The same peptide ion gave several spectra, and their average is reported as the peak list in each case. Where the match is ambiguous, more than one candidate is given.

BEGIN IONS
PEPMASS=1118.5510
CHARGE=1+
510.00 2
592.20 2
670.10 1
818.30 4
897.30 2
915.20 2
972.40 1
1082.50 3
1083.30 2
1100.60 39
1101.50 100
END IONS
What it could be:
  QGDLIC[Carbamidomethyl]LDGK (confidence 90%)
Molecular formula: C46H79N13O17S; Intensity explained: 93%; Bond coverage: 2 of 9; Source protein: Succinate--CoA ligase [ADP-forming] subunit beta (sucC, P0A836); Protein's organism: Escherichia coli
What each peak is: 1101.50 [precursor-17], 1100.60 [precursor-18], 818.30 [y7], 897.30 [b8-18], 592.20 [y5]

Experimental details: The sample originates from Escherichia coli. The peptide ions were fragmented by CID. Fragment masses are of low resolution, good to about 0.5 m/z.